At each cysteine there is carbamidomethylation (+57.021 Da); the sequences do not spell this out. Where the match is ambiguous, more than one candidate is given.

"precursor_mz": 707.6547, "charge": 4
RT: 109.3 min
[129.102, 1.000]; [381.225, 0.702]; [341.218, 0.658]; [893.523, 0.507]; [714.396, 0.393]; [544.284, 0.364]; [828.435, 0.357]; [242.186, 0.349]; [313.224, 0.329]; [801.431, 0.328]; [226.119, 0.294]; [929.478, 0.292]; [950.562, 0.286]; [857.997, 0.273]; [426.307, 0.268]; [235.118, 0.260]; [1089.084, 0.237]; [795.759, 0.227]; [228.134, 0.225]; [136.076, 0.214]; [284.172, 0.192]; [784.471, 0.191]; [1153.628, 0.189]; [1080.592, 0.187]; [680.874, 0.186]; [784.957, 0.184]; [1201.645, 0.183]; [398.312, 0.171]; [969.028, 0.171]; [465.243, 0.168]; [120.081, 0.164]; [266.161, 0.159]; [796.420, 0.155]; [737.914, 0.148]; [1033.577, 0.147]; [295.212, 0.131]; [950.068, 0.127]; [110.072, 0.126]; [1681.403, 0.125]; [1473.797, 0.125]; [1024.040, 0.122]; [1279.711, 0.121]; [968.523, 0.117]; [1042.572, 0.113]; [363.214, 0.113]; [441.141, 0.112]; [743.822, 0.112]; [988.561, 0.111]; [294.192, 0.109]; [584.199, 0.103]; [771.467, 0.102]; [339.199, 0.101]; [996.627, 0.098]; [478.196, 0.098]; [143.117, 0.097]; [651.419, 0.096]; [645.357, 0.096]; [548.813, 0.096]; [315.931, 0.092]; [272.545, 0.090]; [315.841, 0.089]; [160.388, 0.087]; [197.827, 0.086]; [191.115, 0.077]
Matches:
  IKAIPQLQGYLRSVFALTNGIYPHK, very high, 99%
Calculated monoisotopic mass: 2826.5909 Da
Intensity explained: 69%
Bonds covered: 14 of 24
Protein: Large ribosomal subunit protein eL6 (RPL6, Q02878)
Observed mass: 2826.590 Da
Order not fixed by the main ion series: I1-K2, P5-Q6, L7-Q8, G9-V14, G20-I21, H24-K25
Fragment annotation:
[129.102, 1.000] (y1-H2O); [381.225, 0.702] (y3); [341.218, 0.658] (unassigned); [893.523, 0.507] (b16 2+); [714.396, 0.393] (y6); [544.284, 0.364] (y4); [828.435, 0.357] (y7); [242.186, 0.349] (b2); [313.224, 0.329] (b3); [801.431, 0.328] (y21 3+); [226.119, 0.294] (internal PQ); [929.478, 0.292] (y8); [950.562, 0.286] (b17 2+ 13C); [857.997, 0.273] (b15 2+); [426.307, 0.268] (b4); [235.118, 0.260] (internal PH); [1089.084, 0.237] (y19 2+); [795.759, 0.227] (unassigned); [228.134, 0.225] (unassigned); [136.076, 0.214] (imm(Y)); [284.172, 0.192] (y2); [784.471, 0.191] (b14 2+); [1153.628, 0.189] (unassigned); [1080.592, 0.187] (y19-NH3 2+); [680.874, 0.186] (unassigned); [784.957, 0.184] (unassigned); [1201.645, 0.183] (y21 2+); [398.312, 0.171] (a4); [969.028, 0.171] (y17 2+ 13C); [465.243, 0.168] (y8 2+); [120.081, 0.164] (imm(F)); [266.161, 0.159] (y2-H2O); [796.420, 0.155] (unassigned); [737.914, 0.148] (unassigned); [1033.577, 0.147] (unassigned); [295.212, 0.131] (b3-H2O); [950.068, 0.127] (b17 2+); [110.072, 0.126] (imm(H)); [1681.403, 0.125] (unassigned); [1473.797, 0.125] (unassigned); [1024.040, 0.122] (y18-NH3 2+); [1279.711, 0.121] (unassigned); [968.523, 0.117] (y17 2+); [1042.572, 0.113] (y9); [363.214, 0.113] (y3-H2O); [441.141, 0.112] (unassigned); [743.822, 0.112] (unassigned); [988.561, 0.111] (unassigned); [294.192, 0.109] (unassigned); [584.199, 0.103] (unassigned); [771.467, 0.102] (unassigned); [339.199, 0.101] (unassigned); [996.627, 0.098] (unassigned); [478.196, 0.098] (unassigned); [143.117, 0.097] (unassigned); [651.419, 0.096] (b6); [645.357, 0.096] (unassigned); [548.813, 0.096] (unassigned); [315.931, 0.092] (unassigned); [272.545, 0.090] (unassigned); [315.841, 0.089] (unassigned); [160.388, 0.087] (unassigned); [197.827, 0.086] (unassigned); [191.115, 0.077] (y3 2+)

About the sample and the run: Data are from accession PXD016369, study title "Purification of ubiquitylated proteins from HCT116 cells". Sample organism: Homo sapiens. Sample details: strain: HCT116; material: cells; health: colon carcinoma; treatment: untreated; dose: 0 M; time: 0 min; extract: di-Gly peptide enrichment of TUBE-captured ubiquitylated proteins. The enzyme used for digestion was trypsin. What were the spectra measured on? Q Exactive.